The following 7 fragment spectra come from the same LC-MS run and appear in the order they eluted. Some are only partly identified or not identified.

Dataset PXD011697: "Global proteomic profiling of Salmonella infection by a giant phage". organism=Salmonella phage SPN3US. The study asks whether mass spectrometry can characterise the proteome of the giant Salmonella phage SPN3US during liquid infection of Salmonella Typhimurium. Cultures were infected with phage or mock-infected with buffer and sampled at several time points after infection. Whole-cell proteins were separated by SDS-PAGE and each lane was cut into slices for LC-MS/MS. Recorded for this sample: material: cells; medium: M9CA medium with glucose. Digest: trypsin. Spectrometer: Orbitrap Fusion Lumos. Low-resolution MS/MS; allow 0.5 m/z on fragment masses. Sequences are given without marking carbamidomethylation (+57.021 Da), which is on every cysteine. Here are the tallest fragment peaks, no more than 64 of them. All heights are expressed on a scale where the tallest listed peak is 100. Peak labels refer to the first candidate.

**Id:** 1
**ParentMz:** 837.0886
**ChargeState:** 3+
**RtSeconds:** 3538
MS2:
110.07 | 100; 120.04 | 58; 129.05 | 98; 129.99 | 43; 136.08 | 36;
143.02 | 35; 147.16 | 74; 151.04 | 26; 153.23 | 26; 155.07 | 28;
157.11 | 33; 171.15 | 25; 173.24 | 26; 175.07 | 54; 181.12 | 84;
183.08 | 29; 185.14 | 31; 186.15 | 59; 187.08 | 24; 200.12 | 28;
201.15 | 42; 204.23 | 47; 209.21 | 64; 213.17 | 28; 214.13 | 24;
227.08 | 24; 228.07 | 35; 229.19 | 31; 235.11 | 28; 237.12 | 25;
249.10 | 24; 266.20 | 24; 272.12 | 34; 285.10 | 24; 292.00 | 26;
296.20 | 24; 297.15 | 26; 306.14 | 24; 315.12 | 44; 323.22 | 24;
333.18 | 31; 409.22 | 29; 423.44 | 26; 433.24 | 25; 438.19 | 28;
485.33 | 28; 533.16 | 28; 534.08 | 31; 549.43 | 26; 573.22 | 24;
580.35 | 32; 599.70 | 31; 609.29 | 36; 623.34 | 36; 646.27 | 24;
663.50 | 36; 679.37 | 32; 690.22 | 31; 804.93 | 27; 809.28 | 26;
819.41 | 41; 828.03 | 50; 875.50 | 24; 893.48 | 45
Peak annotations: immonium H = 110.07 | y_1 = 147.16 | b_2 = 186.15 | immonium F = 120.04 | y_2 = 204.23 | b_8 = 893.48 | b_3 = 315.12 | y_5 = 609.29 | b_6 = 679.37 | b_5 = 580.35 | b_11^2 = 599.70 | y_3 = 333.18 | b_3-H2O = 297.15 | y_14^2 = 809.28 | b_8-H2O = 875.50
Likeliest peptide: GKEQHVTIPAHQVNAE[Methyl]FFEEGK
Match confidence: 45%
Alternatives: GKEQHVTIPAHQVNAEFFE[Methyl]EGK [40%]
Localization is not certain.
Observed mass: 2508.244 Da

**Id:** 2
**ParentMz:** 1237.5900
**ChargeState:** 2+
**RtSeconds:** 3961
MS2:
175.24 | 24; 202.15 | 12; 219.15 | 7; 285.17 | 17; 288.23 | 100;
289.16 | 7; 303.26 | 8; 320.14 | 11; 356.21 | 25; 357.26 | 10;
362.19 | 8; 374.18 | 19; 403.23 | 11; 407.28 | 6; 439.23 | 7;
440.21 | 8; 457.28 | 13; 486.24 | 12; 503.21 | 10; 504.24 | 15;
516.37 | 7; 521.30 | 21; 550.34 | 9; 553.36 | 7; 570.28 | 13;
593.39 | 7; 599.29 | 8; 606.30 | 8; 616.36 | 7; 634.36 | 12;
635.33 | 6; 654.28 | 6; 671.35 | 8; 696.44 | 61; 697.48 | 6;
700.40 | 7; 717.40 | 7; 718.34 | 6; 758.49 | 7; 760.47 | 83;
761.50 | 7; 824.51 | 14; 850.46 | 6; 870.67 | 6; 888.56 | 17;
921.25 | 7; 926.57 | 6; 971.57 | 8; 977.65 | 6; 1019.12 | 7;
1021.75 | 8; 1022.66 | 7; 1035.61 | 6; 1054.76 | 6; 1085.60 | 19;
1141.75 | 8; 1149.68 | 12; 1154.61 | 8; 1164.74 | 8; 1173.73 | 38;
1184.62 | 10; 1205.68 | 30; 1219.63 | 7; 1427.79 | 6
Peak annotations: y_2 = 288.23 | b_4-H2O = 356.21 | y_1 = 175.24 | b_5 = 521.30 | b_4 = 374.18 | b_3-H2O = 285.17 | b_5-NH3 = 504.24 | b_2 = 202.15 | y_9 = 1149.68 | b_6 = 634.36 | y_3 = 403.23 | b_5-H2O = 503.21 | a_6 = 606.30 | b_3 = 303.26 | b_6-H2O = 616.36 | y_15^2 = 921.25 | y_6-H2O = 758.49 | b_7-H2O = 717.40 | y_14^2 = 870.67 | y_8 = 1035.61 | y_16^2 = 977.65 | b_6 isotope = 635.33
Likeliest peptide: NSTAM[Oxidation]LTTFNEVNMKPIM[Dioxidation]DLR
Match confidence: 50%
Alternatives: NSTAM[Oxidation]LTTFNEVNM[Dioxidation]KPIMDLR [40%]
Localization is not certain.
Observed mass: 2473.165 Da

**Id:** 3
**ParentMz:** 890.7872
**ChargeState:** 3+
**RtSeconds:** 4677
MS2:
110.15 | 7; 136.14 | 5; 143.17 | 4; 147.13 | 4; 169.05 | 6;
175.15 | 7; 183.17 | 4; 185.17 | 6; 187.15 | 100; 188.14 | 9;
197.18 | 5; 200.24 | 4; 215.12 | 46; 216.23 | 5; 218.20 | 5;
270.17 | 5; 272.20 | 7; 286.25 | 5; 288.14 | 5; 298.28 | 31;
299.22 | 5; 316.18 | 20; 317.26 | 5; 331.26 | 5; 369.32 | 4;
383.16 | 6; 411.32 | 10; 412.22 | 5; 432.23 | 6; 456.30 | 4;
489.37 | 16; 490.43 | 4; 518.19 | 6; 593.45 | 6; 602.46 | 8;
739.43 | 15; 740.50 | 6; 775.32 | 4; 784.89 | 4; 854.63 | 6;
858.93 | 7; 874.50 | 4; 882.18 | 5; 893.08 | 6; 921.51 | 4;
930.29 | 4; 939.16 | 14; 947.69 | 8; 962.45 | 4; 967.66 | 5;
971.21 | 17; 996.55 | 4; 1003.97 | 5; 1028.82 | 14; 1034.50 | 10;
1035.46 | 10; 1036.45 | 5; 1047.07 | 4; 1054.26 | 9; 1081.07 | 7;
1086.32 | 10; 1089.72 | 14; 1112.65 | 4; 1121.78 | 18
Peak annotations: a_2 = 187.15 | b_2 = 215.12 | b_3-H2O = 298.28 | b_3 = 316.18 | y_21^2 = 1121.78 | y_18^2 = 971.21 | y_5 = 489.37 | y_7 = 739.43 | y_19^2 = 1028.82 | y_20^2 = 1086.32 | b_4-H2O = 411.32 | y_6 = 602.46 | immonium H = 110.15 | y_16^2 = 893.08 | y_4 = 432.23 | y_7 isotope = 740.50 | y_3 = 331.26 | b_2-H2O = 197.18 | y_2 = 218.20 | y_9 = 967.66 | a_3 = 288.14 | y_5 isotope = 490.43 | y_1 = 147.13
Likeliest peptide: TLTIADN[Deamidated]GVGM[Oxidation]NRDEVIDHLGTIAK
Match confidence: 85%
Monoisotopic mass: 2669.3330 Da
Observed mass: 2669.340 Da

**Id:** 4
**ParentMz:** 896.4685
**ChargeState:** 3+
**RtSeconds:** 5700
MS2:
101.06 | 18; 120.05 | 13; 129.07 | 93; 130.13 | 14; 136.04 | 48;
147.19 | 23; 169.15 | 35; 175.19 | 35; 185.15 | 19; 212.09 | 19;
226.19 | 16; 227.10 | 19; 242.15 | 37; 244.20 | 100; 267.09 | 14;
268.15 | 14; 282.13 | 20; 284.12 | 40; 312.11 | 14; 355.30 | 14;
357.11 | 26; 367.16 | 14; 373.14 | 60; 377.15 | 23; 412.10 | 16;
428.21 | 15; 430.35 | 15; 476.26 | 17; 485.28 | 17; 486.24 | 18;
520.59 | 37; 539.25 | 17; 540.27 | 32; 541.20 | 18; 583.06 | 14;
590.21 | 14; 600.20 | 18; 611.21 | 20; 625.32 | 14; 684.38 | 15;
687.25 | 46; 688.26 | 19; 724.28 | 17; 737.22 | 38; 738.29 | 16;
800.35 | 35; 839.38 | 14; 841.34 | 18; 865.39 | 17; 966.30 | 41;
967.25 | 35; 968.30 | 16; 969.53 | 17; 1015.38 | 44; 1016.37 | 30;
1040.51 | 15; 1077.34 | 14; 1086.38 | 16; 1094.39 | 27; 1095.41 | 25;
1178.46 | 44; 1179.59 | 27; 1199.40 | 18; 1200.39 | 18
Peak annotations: none made
Likeliest peptide: no confident match
Observed mass: 2686.384 Da

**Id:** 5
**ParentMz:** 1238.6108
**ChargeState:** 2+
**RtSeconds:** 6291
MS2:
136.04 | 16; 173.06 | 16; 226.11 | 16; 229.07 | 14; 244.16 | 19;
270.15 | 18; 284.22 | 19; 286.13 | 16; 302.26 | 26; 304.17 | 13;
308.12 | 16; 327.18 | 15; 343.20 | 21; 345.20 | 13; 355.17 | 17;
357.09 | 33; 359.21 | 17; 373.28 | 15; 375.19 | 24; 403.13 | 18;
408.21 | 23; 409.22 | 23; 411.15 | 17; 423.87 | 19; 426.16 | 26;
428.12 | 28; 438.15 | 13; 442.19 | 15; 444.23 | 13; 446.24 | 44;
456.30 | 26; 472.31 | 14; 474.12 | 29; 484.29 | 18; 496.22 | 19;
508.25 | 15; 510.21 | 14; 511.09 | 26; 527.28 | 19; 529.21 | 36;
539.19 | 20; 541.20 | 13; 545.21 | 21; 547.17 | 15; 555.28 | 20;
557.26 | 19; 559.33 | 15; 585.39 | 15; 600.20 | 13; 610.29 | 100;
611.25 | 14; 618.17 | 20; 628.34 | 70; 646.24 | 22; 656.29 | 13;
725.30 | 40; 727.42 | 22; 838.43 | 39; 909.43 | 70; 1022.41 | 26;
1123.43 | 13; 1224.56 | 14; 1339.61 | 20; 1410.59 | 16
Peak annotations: none made
Likeliest peptide: not identified
Observed mass: 2475.207 Da

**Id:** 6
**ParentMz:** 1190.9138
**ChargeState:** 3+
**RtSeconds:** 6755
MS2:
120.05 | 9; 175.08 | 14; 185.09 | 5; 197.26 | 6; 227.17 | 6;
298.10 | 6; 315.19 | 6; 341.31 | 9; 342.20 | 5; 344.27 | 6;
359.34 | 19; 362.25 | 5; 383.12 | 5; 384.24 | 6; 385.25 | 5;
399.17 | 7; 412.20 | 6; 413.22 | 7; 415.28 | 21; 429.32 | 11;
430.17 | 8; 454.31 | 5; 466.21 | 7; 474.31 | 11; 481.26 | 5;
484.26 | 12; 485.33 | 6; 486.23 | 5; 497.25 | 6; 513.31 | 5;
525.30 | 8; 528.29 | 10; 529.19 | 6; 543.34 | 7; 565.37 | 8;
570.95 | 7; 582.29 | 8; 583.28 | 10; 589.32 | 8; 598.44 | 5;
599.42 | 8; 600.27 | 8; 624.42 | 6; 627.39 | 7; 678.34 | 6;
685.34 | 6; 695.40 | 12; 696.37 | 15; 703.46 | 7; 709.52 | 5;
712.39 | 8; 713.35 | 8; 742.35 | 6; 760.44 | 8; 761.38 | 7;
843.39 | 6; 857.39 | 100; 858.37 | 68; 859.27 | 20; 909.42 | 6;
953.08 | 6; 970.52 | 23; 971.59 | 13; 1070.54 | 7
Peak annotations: y_8 = 857.39 | y_8 isotope = 858.37 | y_9 = 970.52 | y_3 = 359.34 | b_7-NH3 = 696.37 | y_1 = 175.08 | y_9 isotope = 971.59 | b_7-H2O = 695.40 | y_4 = 474.31 | y_8^2 = 429.32 | b_6-NH3 = 583.28 | y_3-H2O = 341.31 | immonium F = 120.05 | b_5-H2O = 525.30 | y_7 = 760.44 | b_6 = 600.27 | y_5 = 589.32 | b_6-H2O = 582.29 | y_6 = 703.46 | b_4-NH3 = 413.22 | b_5 = 543.34 | b_3 = 315.19 | b_3-NH3 = 298.10 | b_9 = 909.42 | y_7-H2O = 742.35 | b_4-H2O = 412.20
Likeliest peptide: EANN[Deamidated]LGIPVFAIVDTNSDPDGVDFVIPGNDDAIR
Match confidence: 65%
Alternatives: EAN[Deamidated]NLGIPVFAIVDTNSDPDGVDFVIPGNDDAIR [25%]
Localization is not certain.
Observed mass: 3569.720 Da

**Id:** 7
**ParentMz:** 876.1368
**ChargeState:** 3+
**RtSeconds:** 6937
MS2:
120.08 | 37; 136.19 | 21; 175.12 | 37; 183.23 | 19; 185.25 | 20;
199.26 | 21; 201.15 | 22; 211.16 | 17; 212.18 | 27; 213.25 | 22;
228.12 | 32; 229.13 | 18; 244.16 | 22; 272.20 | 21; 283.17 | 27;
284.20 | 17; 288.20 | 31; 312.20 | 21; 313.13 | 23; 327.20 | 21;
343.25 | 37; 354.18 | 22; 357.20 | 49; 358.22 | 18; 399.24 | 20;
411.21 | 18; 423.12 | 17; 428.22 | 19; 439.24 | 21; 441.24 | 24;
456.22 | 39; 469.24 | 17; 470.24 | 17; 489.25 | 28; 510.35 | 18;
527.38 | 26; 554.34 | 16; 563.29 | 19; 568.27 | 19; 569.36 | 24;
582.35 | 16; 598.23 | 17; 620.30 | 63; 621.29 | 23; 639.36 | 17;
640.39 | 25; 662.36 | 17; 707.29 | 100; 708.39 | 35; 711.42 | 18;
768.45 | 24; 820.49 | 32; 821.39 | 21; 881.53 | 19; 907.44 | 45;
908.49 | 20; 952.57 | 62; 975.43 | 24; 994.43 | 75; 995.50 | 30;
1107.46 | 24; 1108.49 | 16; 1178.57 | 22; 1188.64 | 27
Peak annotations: y_6 = 707.29 | y_9 = 994.43 | y_5 = 620.30 | b_3 = 357.20 | y_8 = 907.44 | b_4 = 456.22 | y_1 = 175.12 | y_6 isotope = 708.39 | y_7 = 820.49 | b_2 = 228.12 | y_2 = 288.20 | y_9 isotope = 995.50 | y_3-NH3 = 489.25 | b_6 = 640.39 | b_7 = 768.45 | y_10 = 1107.46 | b_5 = 569.36 | y_5 isotope = 621.29 | y_6^2 = 354.18 | y_11 = 1178.57 | b_4-NH3 = 439.24 | y_7 isotope = 821.39 | y_8 isotope = 908.49 | y_4 = 563.29 | a_4 = 428.22 | b_8 = 881.53 | y_10^2 = 554.34 | y_10 isotope = 1108.49
Likeliest peptide: INEVLAQLGLDPNAALSSLSGGW[Dioxidation]LR
Match confidence: 90%
Monoisotopic mass: 2625.3762 Da
Observed mass: 2625.389 Da